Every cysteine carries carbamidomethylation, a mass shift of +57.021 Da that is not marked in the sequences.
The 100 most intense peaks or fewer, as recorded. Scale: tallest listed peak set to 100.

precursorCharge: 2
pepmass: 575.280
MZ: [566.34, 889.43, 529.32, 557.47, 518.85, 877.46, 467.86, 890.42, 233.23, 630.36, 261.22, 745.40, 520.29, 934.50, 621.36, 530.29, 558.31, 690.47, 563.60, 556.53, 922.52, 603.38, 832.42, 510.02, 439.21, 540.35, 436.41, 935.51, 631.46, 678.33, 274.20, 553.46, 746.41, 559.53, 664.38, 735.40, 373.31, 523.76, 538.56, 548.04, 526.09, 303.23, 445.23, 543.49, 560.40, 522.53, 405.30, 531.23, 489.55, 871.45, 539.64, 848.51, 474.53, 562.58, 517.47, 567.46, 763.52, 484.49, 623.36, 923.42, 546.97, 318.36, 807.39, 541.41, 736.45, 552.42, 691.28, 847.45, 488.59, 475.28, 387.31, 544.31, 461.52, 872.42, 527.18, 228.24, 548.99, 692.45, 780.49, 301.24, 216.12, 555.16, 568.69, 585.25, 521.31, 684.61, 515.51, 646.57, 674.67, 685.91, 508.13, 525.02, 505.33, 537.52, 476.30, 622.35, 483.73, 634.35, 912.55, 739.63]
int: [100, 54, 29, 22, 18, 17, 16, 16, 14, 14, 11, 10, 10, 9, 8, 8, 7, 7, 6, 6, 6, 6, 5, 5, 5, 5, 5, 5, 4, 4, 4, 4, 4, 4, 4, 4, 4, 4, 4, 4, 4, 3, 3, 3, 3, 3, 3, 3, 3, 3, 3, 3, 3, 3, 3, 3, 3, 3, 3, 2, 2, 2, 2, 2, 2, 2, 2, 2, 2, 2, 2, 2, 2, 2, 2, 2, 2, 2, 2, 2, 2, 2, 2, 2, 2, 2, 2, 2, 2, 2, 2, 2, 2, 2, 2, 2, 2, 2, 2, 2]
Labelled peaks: 303.23 is y2 | 529.32 is y4 | 630.36 is y5 | 745.40 is y6 | 832.42 is y7 | 889.43 is y8 | 518.85 is y9^2 | 261.22 is b2 | 405.30 is b4 | 520.29 is b5 | 621.36 is b6 | 847.45 is b8 | 871.45 is y8-H2O | 387.31 is b4-H2O | 603.38 is b6-H2O | 233.23 is a2 | 566.34 is precursor-H2O^2 | 521.31 is b5 isotope | 530.29 is y4 isotope | 622.35 is b6 isotope | 631.46 is y5 isotope | 746.41 is y6 isotope | 890.42 is y8 isotope
Potential peptides:
#1 LFGSDTPEQR (99%)
Elemental formula: C49H76N14O18; Explained intensity: 54%; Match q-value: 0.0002; Measured neutral mass: 1148.545 Da; Order not shown by the fragments: P7-E8, Q9-R10

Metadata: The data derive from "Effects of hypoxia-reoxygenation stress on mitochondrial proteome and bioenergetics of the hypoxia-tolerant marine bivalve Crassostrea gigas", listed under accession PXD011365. The sample was obtained from Magallana gigas. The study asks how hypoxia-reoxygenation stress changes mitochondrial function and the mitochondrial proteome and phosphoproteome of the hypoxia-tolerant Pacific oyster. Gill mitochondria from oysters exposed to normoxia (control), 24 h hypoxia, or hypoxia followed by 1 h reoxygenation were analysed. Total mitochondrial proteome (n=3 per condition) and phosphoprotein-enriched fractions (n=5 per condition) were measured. Proteins were cut into peptides with trypsin. The fragment scans are low resolution (about ±0.5 m/z).